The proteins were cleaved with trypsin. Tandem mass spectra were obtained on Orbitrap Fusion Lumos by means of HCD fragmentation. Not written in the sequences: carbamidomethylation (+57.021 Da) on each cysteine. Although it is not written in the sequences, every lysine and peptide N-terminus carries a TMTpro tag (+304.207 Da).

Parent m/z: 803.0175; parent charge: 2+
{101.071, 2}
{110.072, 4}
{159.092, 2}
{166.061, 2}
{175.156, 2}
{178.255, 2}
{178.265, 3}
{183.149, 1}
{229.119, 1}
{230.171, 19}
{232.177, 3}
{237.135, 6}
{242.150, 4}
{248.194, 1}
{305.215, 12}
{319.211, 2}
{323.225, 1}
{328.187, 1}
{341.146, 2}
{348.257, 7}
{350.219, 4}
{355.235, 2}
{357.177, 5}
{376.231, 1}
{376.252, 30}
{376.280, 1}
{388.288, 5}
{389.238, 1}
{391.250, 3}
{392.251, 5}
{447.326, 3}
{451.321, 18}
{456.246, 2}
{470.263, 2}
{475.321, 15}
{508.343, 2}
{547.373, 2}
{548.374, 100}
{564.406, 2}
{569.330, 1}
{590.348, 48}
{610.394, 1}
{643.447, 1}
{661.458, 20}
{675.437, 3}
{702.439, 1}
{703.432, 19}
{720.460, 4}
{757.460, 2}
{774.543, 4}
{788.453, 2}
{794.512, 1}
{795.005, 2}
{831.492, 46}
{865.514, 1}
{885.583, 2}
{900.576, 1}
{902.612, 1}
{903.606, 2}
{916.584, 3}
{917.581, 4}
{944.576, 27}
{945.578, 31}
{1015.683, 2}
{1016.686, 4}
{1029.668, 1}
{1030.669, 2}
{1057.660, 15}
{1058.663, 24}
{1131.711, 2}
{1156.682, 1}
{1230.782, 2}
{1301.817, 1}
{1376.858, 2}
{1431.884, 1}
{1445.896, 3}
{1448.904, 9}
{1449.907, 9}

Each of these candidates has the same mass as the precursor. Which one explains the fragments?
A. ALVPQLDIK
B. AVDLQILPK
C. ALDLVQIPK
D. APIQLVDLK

B: AVDLQILPK. Looking at matched b and y ions, we get 3 for A, 13 for B, 6 for C and 3 for D.

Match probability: 99%
Marked peaks: imm. Q = 101.071 | internal-DL = 229.119 | internal-LQ = 242.150 | cleaved tag = 305.215 | internal-VDL = 328.187 | a1 = 348.257 | internal-LQI = 355.235 | internal-DLQ = 357.177 | b1 = 376.252 | a2 = 447.326 | y1 = 451.321 | internal-VDLQ = 456.246 | internal-DLQI = 470.263 | b2 = 475.321 | y6^2 = 508.343 | y2 = 548.374 | b3 = 590.348 | y3-H2O = 643.447 | y3 = 661.458 | a4 = 675.437 | b4 = 703.432 | y4 = 774.543 | b5 = 831.492 | a6 = 916.584 | a6 iso1 = 917.581 | b6 = 944.576 | b6 iso1 = 945.578 | y6 = 1015.683 | a7 = 1029.668 | b7 = 1057.660